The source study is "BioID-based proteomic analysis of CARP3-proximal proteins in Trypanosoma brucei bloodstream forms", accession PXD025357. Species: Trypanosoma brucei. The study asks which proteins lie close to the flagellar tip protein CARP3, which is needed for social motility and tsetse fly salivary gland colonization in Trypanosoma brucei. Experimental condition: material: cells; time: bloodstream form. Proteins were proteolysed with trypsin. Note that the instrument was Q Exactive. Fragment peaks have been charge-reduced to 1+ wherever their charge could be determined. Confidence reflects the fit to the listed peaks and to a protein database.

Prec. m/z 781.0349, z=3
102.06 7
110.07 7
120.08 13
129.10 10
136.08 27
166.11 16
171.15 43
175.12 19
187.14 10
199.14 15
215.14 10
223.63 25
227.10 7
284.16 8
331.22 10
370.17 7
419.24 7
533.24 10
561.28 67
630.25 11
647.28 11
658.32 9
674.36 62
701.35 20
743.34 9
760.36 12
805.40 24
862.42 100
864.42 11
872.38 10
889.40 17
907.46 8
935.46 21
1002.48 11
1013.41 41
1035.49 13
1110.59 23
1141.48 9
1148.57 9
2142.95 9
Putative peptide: VVPGTNYNLEIQC(+47.98)GMIDDRR
Match probability: 0.90
Formula: C96H157N29O35S2 | Mass error: -0.4 ppm | Matched intensity: 66% | Cleavages seen: 10 of 19 | Protein match: Sodium stibogluconate resistance protein (Tb07.27E10.660, Q57ZF5) | Residues: 374-393 | Species: Trypanosoma brucei
Fragment annotation:
mz,ion
175.12,y1 +R
331.22,y2 +R
166.11,y2^2
223.63,y3^2 +D
561.28,y4 +D
674.36,y5 +I
805.40,y6 +M
862.42,y7 +G
1013.41,y8 +C(+47.98)
1141.48,y9 +Q
2142.95,y18
199.14,b2 +VV
171.15,a2
370.17,int PGTN
533.24,int PGTNY
647.28,int PGTNYN
102.06,Imm-E
136.08,Imm-Y